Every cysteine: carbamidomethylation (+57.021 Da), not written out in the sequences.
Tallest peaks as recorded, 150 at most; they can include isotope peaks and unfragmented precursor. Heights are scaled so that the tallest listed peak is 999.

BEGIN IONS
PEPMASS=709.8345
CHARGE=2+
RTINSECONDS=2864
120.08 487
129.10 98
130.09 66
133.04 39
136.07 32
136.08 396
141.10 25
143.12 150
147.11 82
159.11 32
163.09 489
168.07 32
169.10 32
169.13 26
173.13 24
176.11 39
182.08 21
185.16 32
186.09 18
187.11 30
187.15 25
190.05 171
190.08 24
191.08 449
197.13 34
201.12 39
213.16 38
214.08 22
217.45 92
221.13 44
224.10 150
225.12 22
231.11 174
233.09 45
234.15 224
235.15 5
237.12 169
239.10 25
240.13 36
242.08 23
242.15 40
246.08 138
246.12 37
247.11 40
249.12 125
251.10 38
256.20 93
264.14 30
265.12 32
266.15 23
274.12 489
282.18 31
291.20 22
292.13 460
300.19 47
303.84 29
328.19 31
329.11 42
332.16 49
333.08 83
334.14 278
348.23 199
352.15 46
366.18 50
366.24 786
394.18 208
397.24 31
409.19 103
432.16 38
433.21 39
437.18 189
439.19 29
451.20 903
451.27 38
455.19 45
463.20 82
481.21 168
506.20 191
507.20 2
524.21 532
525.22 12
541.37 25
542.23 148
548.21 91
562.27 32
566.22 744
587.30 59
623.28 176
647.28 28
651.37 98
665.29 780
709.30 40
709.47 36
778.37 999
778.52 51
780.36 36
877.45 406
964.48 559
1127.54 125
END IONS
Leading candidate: (carb)-FTYSVLVDGCSK, good, 90%
Mods: carbamylation on the N-terminus
Elemental formula: C62H95N15O21S
Mass error: -0.2 ppm
Backbone bonds with an ion: 11 of 11
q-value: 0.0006
Protein: Collagen alpha-2(I) chain (Col1a2, Q01149)
Species: Mus musculus
Observed mass: 1417.654 Da
Order not fixed by the main ion series: none
Marked peaks:
| m/z | ion |
|---|---|
| 778.37 | y7 |
| 451.20 | y4 |
| 665.29 | y6 |
| 566.22 | y5 |
| 964.48 | y9 |
| 524.21 | b4-H2O |
| 163.09 | a1 |
| 274.12 | b2-H2O |
| 120.08 | imm. F |
| 292.13 | b2 |
| 191.08 | b1 |
| 877.45 | y8 |
| 136.08 | imm. Y |
| 334.14 | int. TYS-H2O |
| 234.15 | y2 |
| 394.18 | y3 |
| 437.18 | b3-H2O |
| 623.28 | b5-H2O |
| 237.12 | int. TY-CO |
| 542.23 | b4 |
| 1127.54 | y10 |
| 129.10 | y1-H2O |
| 548.21 | y5-H2O |
| 333.08 | int. DGC |
| 147.11 | y1 |
| 130.09 | y1-NH3 |
| 300.19 | int. SVL |
| 352.15 | int. TYS |
| 233.09 | int. YS-H2O |
| 455.19 | b3 |
| 247.11 | int. TY-H2O |
| 133.04 | imm. C(cam) |
| 251.10 | int. YS |
| 432.16 | int. VDGC |
| 213.16 | int. VL |
| 159.11 | int. SV-CO |
| 265.12 | int. TY |
| 169.10 | int. SV-H2O |
| 185.16 | int. VL-CO |
| 282.18 | int. SVL-H2O |
| 328.19 | int. LVD |
| 264.14 | a2 |
| 187.11 | int. SV |
| 647.28 | y6-H2O |
| 525.22 | b4-H2O isotope |
| 235.15 | y2 isotope |

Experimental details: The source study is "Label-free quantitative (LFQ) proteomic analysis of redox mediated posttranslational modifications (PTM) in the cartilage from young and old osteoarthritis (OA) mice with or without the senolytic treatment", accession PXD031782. The sample was obtained from Mus musculus. Recorded for this sample: strain: C57BL/6; material: knee joint cartilage; health: osteoarthritis (anterior cruciate ligament transection). The proteins underwent trypsin digestion. Tandem mass spectra were obtained on Q Exactive HF.